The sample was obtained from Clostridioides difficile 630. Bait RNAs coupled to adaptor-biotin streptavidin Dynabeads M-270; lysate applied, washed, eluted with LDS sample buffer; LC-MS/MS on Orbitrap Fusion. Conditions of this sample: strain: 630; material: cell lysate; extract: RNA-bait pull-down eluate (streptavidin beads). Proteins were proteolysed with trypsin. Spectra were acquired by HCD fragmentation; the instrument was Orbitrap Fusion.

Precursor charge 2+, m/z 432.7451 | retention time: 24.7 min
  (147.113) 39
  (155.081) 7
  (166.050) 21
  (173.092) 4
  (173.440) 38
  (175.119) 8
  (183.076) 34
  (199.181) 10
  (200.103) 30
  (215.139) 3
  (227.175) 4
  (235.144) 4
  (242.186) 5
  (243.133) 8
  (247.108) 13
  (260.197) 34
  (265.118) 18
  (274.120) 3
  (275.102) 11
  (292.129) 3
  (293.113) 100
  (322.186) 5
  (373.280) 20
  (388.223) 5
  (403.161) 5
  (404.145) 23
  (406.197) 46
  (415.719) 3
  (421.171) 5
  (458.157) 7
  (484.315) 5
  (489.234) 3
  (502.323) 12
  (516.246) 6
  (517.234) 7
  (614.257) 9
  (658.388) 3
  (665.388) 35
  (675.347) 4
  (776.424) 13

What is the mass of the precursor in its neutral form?
Taking the proton mass 1.00728 off the m/z and then multiplying by 2 gives 863.476 Da.

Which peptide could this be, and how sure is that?
AQYELIK
Confidence in the match: secure
Close rivals: none close

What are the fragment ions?
406.197	internal-YEL
147.113	y1
665.388	y5
183.076	b2-NH3
260.197	y2
200.103	b2
373.280	y3
776.424	y6-NH3
502.323	y4
484.315	y4-H2O
403.161	internal-QYE-H2O
242.186	y2-H2O
388.223	y6-H2O++
421.171	internal-QYE

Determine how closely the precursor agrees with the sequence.
The calculated value is m/z 432.7449, and the resulting error is +0.4 ppm.

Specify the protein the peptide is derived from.
ATP-dependent DNA helicase PcrA (pcrA, Q18D66), residues 226 to 232.

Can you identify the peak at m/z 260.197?
Assignment for m/z 260.197: y2, i.e. the last 2 residues (IK), charge 1+.